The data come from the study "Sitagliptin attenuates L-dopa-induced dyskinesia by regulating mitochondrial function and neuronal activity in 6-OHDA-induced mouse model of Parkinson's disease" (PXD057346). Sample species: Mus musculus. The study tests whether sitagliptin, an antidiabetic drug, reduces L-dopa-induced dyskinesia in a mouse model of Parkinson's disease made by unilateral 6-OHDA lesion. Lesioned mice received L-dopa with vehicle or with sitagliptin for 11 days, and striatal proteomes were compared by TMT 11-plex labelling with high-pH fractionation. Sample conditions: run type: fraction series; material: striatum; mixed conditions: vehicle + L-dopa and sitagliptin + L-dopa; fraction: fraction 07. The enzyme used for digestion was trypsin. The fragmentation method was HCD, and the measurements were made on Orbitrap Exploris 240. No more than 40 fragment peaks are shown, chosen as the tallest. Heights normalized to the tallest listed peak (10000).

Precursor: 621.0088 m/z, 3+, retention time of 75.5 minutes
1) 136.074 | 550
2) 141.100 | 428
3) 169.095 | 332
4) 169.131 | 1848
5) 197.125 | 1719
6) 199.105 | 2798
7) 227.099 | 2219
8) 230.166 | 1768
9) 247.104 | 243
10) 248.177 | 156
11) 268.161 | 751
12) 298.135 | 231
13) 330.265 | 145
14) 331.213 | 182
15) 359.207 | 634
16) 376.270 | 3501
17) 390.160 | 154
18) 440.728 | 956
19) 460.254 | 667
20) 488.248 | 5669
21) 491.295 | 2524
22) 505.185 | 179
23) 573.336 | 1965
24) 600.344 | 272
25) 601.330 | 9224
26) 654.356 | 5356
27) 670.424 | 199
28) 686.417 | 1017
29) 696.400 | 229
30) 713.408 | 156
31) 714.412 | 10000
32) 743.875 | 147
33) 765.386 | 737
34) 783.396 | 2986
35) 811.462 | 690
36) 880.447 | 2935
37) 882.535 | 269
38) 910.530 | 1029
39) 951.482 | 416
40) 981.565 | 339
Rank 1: [+229.1629]-EEIIPVAPEYDK[+229.1629]
Confidence: confident
Chemical formula: C80[13C]8H139N15[15N]2O26 | Monoisotopic mass: 1860.0286 Da | Matched intensity: 98% | Bonds covered: 11 of 11 | Protein match: Medium-chain specific acyl-CoA dehydrogenase, mitochondrial (Acadm, P45952) | Position in protein: 58-69 | Species: Mus musculus | Neutral mass: 1860.005 Da | Order taken from the database: none
What each peak is: 136.07: imm Y, 141.10: int AP-CO, 169.10: int AP, 169.13: int PV-CO, 197.13: int PV, 199.11: int PE-CO, 227.10: int PE, 230.17: whole tag, 268.16: int PVA, 298.14: int APE, 331.21: a1, 359.21: b1, 376.27: y1, 390.16: int PEY, 440.73: y5^2, 460.25: a2, 488.25: b2, 491.30: y2, 505.19: int PEYD, 573.34: a3, 601.33: b3, 654.36: y3, 686.42: a4, 696.40: b4-H2O, 714.41: b4, 765.39: y4-H2O, 783.40: y4, 811.46: b5, 880.45: y5, 882.54: a6, 910.53: b6, 951.48: y6, 981.57: b7